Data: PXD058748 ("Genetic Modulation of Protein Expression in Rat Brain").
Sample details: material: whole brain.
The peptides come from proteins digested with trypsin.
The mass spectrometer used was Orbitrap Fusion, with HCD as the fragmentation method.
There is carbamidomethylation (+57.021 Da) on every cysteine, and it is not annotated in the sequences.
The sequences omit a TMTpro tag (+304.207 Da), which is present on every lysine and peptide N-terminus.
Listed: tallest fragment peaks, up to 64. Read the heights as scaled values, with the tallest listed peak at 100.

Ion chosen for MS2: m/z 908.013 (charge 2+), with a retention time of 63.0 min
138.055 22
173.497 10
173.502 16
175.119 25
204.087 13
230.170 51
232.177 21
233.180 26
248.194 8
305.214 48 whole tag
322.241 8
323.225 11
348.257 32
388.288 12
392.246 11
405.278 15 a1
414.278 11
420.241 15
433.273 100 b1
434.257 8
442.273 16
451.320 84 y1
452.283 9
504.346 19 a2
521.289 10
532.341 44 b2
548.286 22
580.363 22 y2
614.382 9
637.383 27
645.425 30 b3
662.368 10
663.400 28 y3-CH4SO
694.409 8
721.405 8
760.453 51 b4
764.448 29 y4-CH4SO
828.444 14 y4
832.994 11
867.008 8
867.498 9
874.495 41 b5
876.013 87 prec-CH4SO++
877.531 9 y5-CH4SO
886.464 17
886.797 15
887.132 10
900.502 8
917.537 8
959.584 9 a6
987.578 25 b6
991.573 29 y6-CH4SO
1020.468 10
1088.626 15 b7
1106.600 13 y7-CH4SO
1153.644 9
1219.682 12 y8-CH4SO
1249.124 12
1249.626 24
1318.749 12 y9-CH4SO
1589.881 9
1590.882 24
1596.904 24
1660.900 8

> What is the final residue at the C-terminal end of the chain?
Lysine [K].

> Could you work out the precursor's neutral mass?
Computed: 1814.011 Da. Method: (m/z − 1.00728) × 2.

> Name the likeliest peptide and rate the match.
QVLDNLTM[Oxidation]EK
ID confidence: near certain, 99%

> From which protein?
Keratin, type I cytoskeletal 9 (KRT9, P35527, Homo sapiens), residues 262 to 271.